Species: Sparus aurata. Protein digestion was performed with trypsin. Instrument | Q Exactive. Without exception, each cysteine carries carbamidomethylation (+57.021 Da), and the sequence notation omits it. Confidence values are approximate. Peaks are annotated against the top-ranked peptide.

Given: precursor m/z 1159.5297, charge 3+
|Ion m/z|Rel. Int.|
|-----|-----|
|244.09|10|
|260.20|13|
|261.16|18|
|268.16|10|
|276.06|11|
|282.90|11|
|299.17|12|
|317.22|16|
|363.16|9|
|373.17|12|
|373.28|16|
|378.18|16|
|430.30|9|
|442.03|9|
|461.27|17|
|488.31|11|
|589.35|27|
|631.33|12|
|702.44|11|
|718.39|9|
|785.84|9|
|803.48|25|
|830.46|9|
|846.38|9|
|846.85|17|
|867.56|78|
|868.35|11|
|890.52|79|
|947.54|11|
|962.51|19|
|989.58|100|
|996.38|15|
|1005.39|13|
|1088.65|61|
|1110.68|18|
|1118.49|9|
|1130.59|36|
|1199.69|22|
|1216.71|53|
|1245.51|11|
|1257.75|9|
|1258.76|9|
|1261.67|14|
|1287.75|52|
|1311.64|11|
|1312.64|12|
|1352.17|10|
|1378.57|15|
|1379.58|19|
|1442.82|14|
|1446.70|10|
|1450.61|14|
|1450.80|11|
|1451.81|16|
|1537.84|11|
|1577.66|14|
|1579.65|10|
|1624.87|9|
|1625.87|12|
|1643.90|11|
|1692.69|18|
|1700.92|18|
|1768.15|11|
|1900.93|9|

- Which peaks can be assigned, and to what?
  y2 +IK	260.20
y3 +L	373.28
y4 +D	488.31
y5 +T	589.35
y6 +I	702.44
y7 +T	803.48
y8 +S	890.52
y9 +V	989.58
y10 +V	1088.65
y11 +Q	1216.71
y12 +A	1287.75
y13 +Y	1450.80
y14 +S	1537.84
y15 +S	1624.87
b4	373.17
b8	868.35
b10 +LH	1118.49
b12 +ME	1378.57
b14 +AQ	1577.66
b15 +D	1692.69
b15^2+	846.85
y11-NH3	1199.69
b25-NH3^2+	1379.58
internal-QD	244.09
internal-DC	276.06
internal-AQV	299.17
internal-YAQ	363.16
y13 isotope	1451.81
y15 isotope	1625.87

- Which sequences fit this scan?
  LGSDCATYLHMEAQDCSSYAQVVSTITDLIK (prob. 90%)
Another precursor seems to contribute: VMFLQGGGSGQFSGVPLNLIGLK, 2+, precursor 1160.13. Ions: y3 317.22, b3 378.18, y4 430.30, y8 867.56, y11 1110.68, y12 1257.75, y14 1442.82, y17 1643.90, y18 1700.92